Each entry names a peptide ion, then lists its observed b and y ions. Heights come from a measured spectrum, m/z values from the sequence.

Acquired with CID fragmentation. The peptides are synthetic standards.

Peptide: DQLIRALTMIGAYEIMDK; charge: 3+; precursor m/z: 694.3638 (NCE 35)
1446.777 1 b13+ | 1283.714 1 b12+ | 1271.601 3 y11+ | 1212.677 2 b11+ | 1170.553 4 y10+ | 1155.655 5 b10+ |
1042.571 24 b9+ | 1039.513 12 y9+ | 983.529 2 y17++ | 967.989 7 b17++ | 926.429 100 y8+ | 919.499 23 y16++ |
911.531 28 b8+ | 910.476 42 b16++ | 869.407 25 y7+ | 862.957 8 y15++ | 844.956 33 b15++ | 810.483 10 b7+ |
806.415 3 y14++ | 798.370 35 y6+ | 788.414 23 b14++ | 728.365 2 y13++ | 723.892 14 b13++ | 697.399 1 b6+ |
642.361 42 b12++ | 636.304 18 y11++ | 635.307 28 y5+ | 626.362 4 b5+ | 606.842 31 b11++ | 585.780 15 y10++ |
578.331 60 b10++ | 521.789 29 b9++ | 520.260 12 y9++ | 506.264 16 y4+ | 470.261 3 b4+ | 463.718 3 y8++ |
456.269 8 b8++ | 435.207 3 y7++ | 393.180 18 y3+ | 357.177 2 b3+ | 349.203 1 b6++ | 318.157 1 y5++ |
262.140 12 y2+ | 244.093 4 b2+ | 197.094 1 y3++

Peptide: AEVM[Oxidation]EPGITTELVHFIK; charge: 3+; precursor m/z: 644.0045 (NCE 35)
1483.816 1 y13+ | 1386.682 1 b13+ | 1354.773 2 y12+ | 1287.614 1 b12+ | 1257.720 1 y11+ | 1200.699 1 y10+ |
1174.530 1 b11+ | 1087.615 3 y9+ | 1045.487 1 b10+ | 986.567 1 y8+ | 944.439 1 b9+ | 929.985 1 y16++ |
892.450 2 b16++ | 885.519 2 y7+ | 865.463 85 y15++ | 843.392 3 b8+ | 835.908 1 b15++ | 815.929 100 y14++ |
762.374 1 b14++ | 756.477 2 y6+ | 742.411 31 y13++ | 730.308 1 b7+ | 677.890 43 y12++ | 673.286 1 b6+ |
629.364 1 y11++ | 600.853 1 y10++ | 576.233 5 b5+ | 544.324 11 y4+ | 544.311 11 y9++ | 493.787 2 y8++ |
447.191 4 b4+ | 443.263 1 y7++ | 407.265 3 y3+ | 378.742 1 y6++ | 322.200 1 y5++ | 300.155 5 b3+ |
272.666 1 y4++ | 260.197 1 y2+ | 204.136 1 y3++ | 201.087 9 b2+

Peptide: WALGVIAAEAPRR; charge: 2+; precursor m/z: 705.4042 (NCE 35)
1235.690 32 b12+ | 1223.722 1 y12+ | 1152.685 6 y11+ | 1079.588 1 b11+ | 1039.601 12 y10+ | 982.579 11 y9+ |
982.536 11 b10+ | 911.499 22 b9+ | 883.511 40 y8+ | 782.456 7 b8+ | 770.427 31 y7+ | 711.419 8 b7+ |
699.390 11 y6+ | 640.382 21 b6+ | 628.353 14 y5+ | 612.365 24 y12++ | 576.846 50 y11++ | 527.298 28 b5+ |
520.304 22 y10++ | 499.310 100 y4+ | 491.793 5 y9++ | 442.259 15 y8++ | 428.273 19 y3+ | 428.229 19 b4+ |
371.208 6 b3+ | 350.198 1 y6++ | 331.220 2 y2+ | 258.124 12 b2+

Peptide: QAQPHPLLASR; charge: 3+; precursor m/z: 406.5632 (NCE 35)
890.521 1 y8+ | 772.410 1 b7+ | 659.326 1 b6+ | 656.409 12 y6+ | 562.273 2 b5+ | 559.356 2 y5+ |
545.312 10 y10++ | 522.285 1 b10++ | 509.793 10 y9++ | 478.769 1 b9++ | 446.272 53 y4+ | 445.764 100 y8++ |
443.251 1 b8++ | 425.214 1 b4+ | 397.238 8 y7++ | 386.709 2 b7++ | 333.188 8 y3+ | 330.167 2 b6++ |
328.708 41 y6++ | 281.640 1 b5++ | 280.182 1 y5++ | 262.151 2 y2+ | 223.640 1 y4++ | 200.103 3 b2+ |
175.119 1 y1+ | 167.098 1 y3++

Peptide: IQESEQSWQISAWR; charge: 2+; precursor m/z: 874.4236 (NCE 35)
1634.756 1 y13+ | 1573.728 9 b13+ | 1506.697 24 y12+ | 1387.649 13 b12+ | 1377.655 19 y11+ | 1316.612 13 b11+ |
1290.623 10 y10+ | 1229.580 54 b10+ | 1161.580 23 y9+ | 1116.496 18 b9+ | 1033.521 38 y8+ | 988.437 17 b8+ |
946.489 29 y7+ | 817.882 6 y13++ | 802.358 9 b7+ | 760.410 42 y6+ | 753.852 8 y12++ | 715.326 11 b6+ |
689.331 1 y11++ | 645.815 1 y10++ | 632.352 42 y5+ | 587.267 6 b5+ | 581.294 1 y9++ | 519.267 100 y4+ |
517.264 1 y8++ | 458.225 3 b4+ | 432.235 20 y3+ | 371.193 5 b3+ | 361.198 21 y2+

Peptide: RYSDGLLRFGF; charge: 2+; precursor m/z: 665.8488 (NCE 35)
1174.589 6 y10+ | 1165.611 1 b10+ | 1108.590 1 b9+ | 1011.526 4 y9+ | 961.521 1 b8+ | 924.494 2 y8+ |
809.467 100 y7+ | 805.420 7 b7+ | 752.445 1 y6+ | 692.336 8 b6+ | 639.361 4 y5+ | 587.798 1 y10++ |
583.309 23 b10++ | 579.252 2 b5+ | 554.799 2 b9++ | 526.277 5 y4+ | 522.231 91 b4+ | 506.267 3 y9++ |
481.264 17 b8++ | 407.204 2 b3+ | 405.237 1 y7++ | 403.214 1 b7++ | 370.176 2 y3+ | 346.672 1 b6++ |
320.184 1 y5++ | 320.172 1 b2+ | 290.130 1 b5++ | 223.108 1 y2+

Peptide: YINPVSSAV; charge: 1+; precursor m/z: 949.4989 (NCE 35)
832.420 100 b8+ | 786.436 2 y8+ | 761.383 25 b7+ | 674.351 16 b6+ | 673.352 23 y7+ | 587.319 20 b5+ |
559.309 61 y6+ | 488.250 3 b4+ | 462.256 1 y5+ | 391.198 8 b3+ | 363.187 2 y4+ | 277.155 1 b2+ |
276.155 1 y3+

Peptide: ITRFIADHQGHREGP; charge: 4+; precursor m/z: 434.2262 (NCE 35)
1103.498 1 y10+ | 954.516 1 b8+ | 817.457 1 b7+ | 810.903 1 y14++ | 781.403 1 b13++ | 780.375 1 y7+ |
760.379 1 y13++ | 702.430 1 b6+ | 682.329 1 y12++ | 652.316 2 y6+ | 631.393 2 b5+ | 608.794 1 y11++ |
595.295 1 y5+ | 570.301 1 b10++ | 552.253 17 y10++ | 540.938 100 y14+++ | 540.278 2 b14+++ | 521.271 1 b13+++ |
518.309 3 b4+ | 516.734 6 y9++ | 507.255 1 y13+++ | 478.257 2 b12+++ | 477.761 2 b8++ | 459.220 11 y8++ |
458.236 1 y4+ | 455.222 1 y12+++ | 426.223 1 b11+++ | 409.232 1 b7++ | 406.199 1 y11+++ | 390.691 2 y7++ |
380.537 1 b10+++ | 371.240 1 b3+ | 368.504 4 y10+++ | 361.530 1 b9+++ | 351.719 1 b6++ | 344.825 1 y9+++ |
326.662 1 y6++ | 316.200 1 b5++ | 306.483 7 y8+++ | 302.135 20 y3+ | 298.151 1 y5++ | 260.796 1 y7+++ |
259.658 1 b4++ | 218.110 1 y6+++ | 215.139 1 b2+ | 199.103 1 y5+++ | 186.124 1 b3++ | 173.092 1 y2+

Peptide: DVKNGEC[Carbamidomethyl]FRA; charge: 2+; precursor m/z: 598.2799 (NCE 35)
1106.505 1 b9+ | 981.457 8 y8+ | 950.404 1 b8+ | 853.362 89 y7+ | 803.335 1 b7+ | 739.319 39 y6+ |
682.298 5 y5+ | 643.305 3 b6+ | 553.756 32 b9++ | 553.255 32 y4+ | 540.766 100 y9++ | 514.262 1 b5+ |
491.232 77 y8++ | 475.705 1 b8++ | 457.241 9 b4+ | 427.185 1 y7++ | 402.171 1 b7++ | 393.224 3 y3+ |
370.163 1 y6++ | 343.198 3 b3+ | 322.156 1 b6++ | 246.156 2 y2+ | 215.103 1 b2+

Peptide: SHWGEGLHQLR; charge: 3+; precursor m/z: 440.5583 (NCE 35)
909.490 1 y8+ | 904.406 1 b8+ | 852.469 1 y7+ | 767.347 3 b7+ | 723.426 2 y6+ | 666.405 1 y5+ |
654.263 2 b6+ | 616.818 1 y10++ | 597.242 3 b5+ | 573.278 1 b10++ | 553.320 7 y4+ | 548.288 100 y9++ |
516.736 1 b9++ | 468.199 1 b4+ | 455.249 21 y8++ | 452.707 2 b8++ | 426.738 2 y7++ | 416.262 10 y3+ |
384.177 1 b7++ | 362.217 9 y6++ | 333.706 1 y5++ | 327.635 1 b6++ | 299.124 1 b5++ | 288.203 2 y2+ |
277.164 9 y4++ | 225.098 24 b2+ | 208.634 1 y3++ | 175.119 1 y1+

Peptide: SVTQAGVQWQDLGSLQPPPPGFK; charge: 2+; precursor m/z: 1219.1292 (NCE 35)
1990.003 1 b19+ | 1951.007 6 y18+ | 1893.986 3 y17+ | 1892.950 1 b18+ | 1795.897 17 b17+ | 1794.917 19 y16+ |
1698.845 62 b16+ | 1666.859 22 y15+ | 1570.786 8 b15+ | 1480.779 14 y14+ | 1457.702 2 b14+ | 1370.670 4 b13+ |
1352.721 18 y13+ | 1313.648 10 b12+ | 1237.694 8 y12+ | 1200.564 6 b11+ | 1175.613 3 y22++ | 1126.079 15 y21++ |
1124.610 29 y11+ | 1085.537 5 b10+ | 1075.555 6 y20++ | 1067.588 12 y10+ | 980.556 6 y9+ | 976.007 1 y18++ |
957.479 6 b9+ | 947.497 1 y17++ | 867.472 11 y8+ | 771.400 3 b8+ | 739.414 100 y7+ | 643.341 7 b7+ |
642.361 10 y6+ | 545.308 11 y5+ | 544.273 1 b6+ | 487.251 1 b5+ | 448.255 3 y4+ | 416.214 1 b4+ |
351.203 1 y3+

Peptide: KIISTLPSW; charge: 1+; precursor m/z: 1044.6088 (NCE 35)
916.514 1 y8+ | 840.519 14 b8+ | 803.430 2 y7+ | 753.487 3 b7+ | 690.346 1 y6+ | 656.434 100 b6+ |
603.314 5 y5+ | 543.350 7 b5+ | 502.266 3 y4+ | 442.302 2 b4+ | 389.182 9 y3+ | 355.270 2 b3+ |
292.129 1 y2+

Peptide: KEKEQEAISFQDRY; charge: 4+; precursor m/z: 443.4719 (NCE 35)
1043.537 1 b9+ | 999.489 1 y8+ | 956.505 1 b8+ | 843.421 1 b7+ | 815.368 1 y6+ | 772.384 1 b6+ |
757.368 1 y12++ | 728.336 2 y5+ | 717.349 1 b12++ | 693.320 1 y11++ | 659.836 3 b11++ | 643.341 1 b5+ |
595.806 62 b10++ | 581.268 82 y4+ | 548.262 2 y13+++ | 530.602 15 b13+++ | 522.272 100 b9++ | 505.248 3 y12+++ |
500.248 1 y8++ | 478.756 42 b8++ | 478.568 42 b12+++ | 464.730 2 y7++ | 453.209 86 y3+ | 422.214 6 b7++ |
408.188 4 y6++ | 397.540 10 b10+++ | 386.695 2 b6++ | 386.240 2 b3+ | 364.672 20 y5++ | 348.517 13 b9+++ |
338.182 7 y2+ | 322.174 1 b5++ | 319.506 1 b8+++ | 291.138 32 y4++ | 258.145 1 b2+ | 258.133 1 b6+++ |
227.108 2 y3++ | 215.118 1 b5+++ | 182.081 6 y1+ | 129.418 2 b3+++